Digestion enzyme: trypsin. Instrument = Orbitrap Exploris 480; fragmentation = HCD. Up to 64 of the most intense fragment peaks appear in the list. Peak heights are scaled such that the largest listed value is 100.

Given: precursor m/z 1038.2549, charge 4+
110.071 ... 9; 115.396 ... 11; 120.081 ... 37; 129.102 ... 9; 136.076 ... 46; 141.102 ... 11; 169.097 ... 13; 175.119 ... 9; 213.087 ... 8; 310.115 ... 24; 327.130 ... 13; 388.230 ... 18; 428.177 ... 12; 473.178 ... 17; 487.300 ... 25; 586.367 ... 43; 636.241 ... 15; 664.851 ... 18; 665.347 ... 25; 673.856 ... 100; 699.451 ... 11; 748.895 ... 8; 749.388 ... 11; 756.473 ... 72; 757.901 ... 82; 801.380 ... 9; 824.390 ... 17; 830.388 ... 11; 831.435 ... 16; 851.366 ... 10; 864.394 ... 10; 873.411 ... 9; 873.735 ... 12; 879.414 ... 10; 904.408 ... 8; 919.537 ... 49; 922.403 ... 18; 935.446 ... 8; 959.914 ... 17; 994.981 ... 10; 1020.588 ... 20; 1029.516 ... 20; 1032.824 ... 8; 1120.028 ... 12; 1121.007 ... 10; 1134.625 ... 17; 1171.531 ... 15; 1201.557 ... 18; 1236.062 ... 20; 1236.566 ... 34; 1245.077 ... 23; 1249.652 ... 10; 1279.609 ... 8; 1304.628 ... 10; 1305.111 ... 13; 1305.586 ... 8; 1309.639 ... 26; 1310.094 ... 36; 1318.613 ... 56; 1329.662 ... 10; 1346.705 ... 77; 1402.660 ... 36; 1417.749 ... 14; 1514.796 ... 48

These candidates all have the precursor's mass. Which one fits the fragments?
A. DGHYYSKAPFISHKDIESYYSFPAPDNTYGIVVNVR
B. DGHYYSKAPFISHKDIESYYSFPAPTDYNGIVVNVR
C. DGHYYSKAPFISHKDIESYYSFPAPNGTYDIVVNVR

The peptide is DGHYYSKAPFISHKDIESYYSFPAPDNTYGIVVNVR (A). Matched b and y ions by option: 32 for A, 29 for B and 28 for C.

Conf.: 99%
Annotated peaks:
m/z 673.856: y12++
m/z 757.901: y14++
m/z 1346.705: y12
m/z 756.473: y7
m/z 1318.613: b22++
m/z 919.537: y8
m/z 1514.796: y14
m/z 136.076: imm. Y
m/z 586.367: y5
m/z 120.081: imm. F
m/z 1310.094: b22-NH3++
m/z 1402.660: b24++
m/z 1236.566: b21-NH3++
m/z 665.347: y12-NH3++
m/z 487.300: y4
m/z 310.115: b3
m/z 1245.077: b21++
m/z 1236.062: b21-H2O++
m/z 1020.588: y9
m/z 922.403: b8
m/z 664.851: y12-H2O++
m/z 388.230: y3
m/z 1201.557: b20++
m/z 473.178: b4
m/z 1134.625: y10
m/z 831.435: y15++
m/z 636.241: b5
m/z 1417.749: y13
m/z 327.130: internal-PDN
m/z 169.097: internal-AP
m/z 1120.028: b19++
m/z 428.177: internal-PDNT
m/z 830.388: b21+++
m/z 141.102: internal-AP-CO
m/z 749.388: y14-NH3++
m/z 699.451: y6
m/z 1249.652: y11
m/z 994.981: b17++
m/z 851.366: b7
m/z 879.414: b22+++
m/z 175.119: y1
m/z 110.071: imm. H
m/z 801.380: b20+++
m/z 1279.609: b11
m/z 748.895: y14-H2O++
m/z 935.446: b24+++
m/z 213.087: internal-PD